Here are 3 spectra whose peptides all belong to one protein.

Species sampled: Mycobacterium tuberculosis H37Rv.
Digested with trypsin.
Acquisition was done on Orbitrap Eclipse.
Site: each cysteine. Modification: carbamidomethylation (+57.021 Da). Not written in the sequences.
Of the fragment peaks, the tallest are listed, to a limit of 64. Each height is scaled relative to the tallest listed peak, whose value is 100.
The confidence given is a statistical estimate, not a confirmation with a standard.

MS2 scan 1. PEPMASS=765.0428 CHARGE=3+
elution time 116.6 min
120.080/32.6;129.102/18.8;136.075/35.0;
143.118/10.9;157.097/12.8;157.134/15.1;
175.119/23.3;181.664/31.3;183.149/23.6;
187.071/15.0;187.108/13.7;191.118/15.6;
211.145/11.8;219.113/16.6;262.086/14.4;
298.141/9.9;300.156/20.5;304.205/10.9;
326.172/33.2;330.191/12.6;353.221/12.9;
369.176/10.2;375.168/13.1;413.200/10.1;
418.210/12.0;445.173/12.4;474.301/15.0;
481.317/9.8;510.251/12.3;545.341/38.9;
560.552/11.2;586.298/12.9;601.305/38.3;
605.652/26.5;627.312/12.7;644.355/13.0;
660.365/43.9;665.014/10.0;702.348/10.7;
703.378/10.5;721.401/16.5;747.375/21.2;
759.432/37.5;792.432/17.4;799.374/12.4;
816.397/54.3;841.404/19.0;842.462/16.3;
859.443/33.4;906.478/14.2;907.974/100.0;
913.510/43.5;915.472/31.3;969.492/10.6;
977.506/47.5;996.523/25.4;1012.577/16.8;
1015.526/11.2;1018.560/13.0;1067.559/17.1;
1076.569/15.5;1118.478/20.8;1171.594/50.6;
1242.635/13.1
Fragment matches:
175.119 y1 +R
474.301 y4 +LVS
545.341 y5 +A
660.365 y6 +D
759.432 y7 +V
906.478 y8 +M[+15.9949]
977.506 y9 +A
1076.569 y10 +V
219.113 b2 +AF
418.210 b5 +AGA
1118.478 b12
913.510 y9-CH4SO
1012.577 y10-CH4SO
191.118 a2
300.156 internal DAL
120.080 imm. F
Shortlist:
* AFAGAAGDQVDDVVAM[+15.9949]VDALVSR	confident, 99%

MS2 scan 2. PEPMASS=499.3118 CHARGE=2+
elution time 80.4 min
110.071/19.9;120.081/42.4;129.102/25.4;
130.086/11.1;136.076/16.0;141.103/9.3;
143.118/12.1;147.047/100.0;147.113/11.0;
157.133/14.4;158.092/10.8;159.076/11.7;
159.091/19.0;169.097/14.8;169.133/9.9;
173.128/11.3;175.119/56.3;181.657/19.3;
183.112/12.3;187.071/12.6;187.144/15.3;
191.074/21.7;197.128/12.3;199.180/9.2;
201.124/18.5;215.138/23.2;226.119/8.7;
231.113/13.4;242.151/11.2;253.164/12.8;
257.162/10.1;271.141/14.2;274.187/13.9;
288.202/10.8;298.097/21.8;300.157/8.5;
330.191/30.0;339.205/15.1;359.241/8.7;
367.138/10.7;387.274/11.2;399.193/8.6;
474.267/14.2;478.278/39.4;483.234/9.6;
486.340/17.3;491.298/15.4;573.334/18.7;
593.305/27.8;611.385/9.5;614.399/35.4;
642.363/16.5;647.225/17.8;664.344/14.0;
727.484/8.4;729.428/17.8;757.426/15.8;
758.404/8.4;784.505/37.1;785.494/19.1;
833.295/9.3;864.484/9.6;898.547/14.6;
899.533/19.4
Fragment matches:
175.119 y1 +R
288.202 y2 +L
387.274 y3 +V
486.340 y4 +V
614.399 y5 +Q
727.484 y6 +L
784.505 y7 +G
898.547 y8 +N
271.141 b3 +VNG
158.092 y1-NH3
Shortlist:
* VNGLQVVLR	confident, 99%
Probable co-eluting peptide: CHSFDADADGFVR, charge 3, m/z 499.55; its peaks: y2 274.187, b2 298.097, y4 478.278, y5 593.305, b5 647.225, y6 664.344, b7 833.295

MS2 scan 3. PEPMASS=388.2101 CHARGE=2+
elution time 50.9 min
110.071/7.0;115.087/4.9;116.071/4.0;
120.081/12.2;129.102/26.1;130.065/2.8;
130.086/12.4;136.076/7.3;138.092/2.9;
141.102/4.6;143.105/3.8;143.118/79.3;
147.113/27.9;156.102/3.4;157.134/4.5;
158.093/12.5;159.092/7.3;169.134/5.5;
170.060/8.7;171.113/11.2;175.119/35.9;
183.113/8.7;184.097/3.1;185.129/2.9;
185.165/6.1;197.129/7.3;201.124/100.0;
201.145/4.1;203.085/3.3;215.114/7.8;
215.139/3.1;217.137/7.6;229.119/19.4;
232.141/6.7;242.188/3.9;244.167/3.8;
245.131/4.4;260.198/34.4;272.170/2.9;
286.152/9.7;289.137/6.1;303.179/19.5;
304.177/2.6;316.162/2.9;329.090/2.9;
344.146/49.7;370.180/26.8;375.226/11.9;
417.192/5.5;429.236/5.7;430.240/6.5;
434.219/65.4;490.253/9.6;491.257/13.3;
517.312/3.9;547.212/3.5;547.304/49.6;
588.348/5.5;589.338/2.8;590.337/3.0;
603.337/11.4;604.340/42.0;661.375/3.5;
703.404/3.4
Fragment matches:
175.119 y1 +R
232.141 y2 +G
303.179 y3 +A
434.219 y4 +M
547.304 y5 +I
229.119 b2 +DL
158.093 y1-NH3
215.114 y2-NH3
286.152 y3-NH3
417.192 y4-NH3
201.124 a2
Shortlist:
* DLIMAGR	confident, 98%

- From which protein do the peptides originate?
  Adenylosuccinate lyase (purB, I6XWA1).

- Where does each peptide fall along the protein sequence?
  DLIMAGR (139-145), VNGLQVVLR (292-300), AFAGAAGDQVDDVVAMVDALVSR (437-459).

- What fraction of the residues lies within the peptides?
  39/472 residues (8%).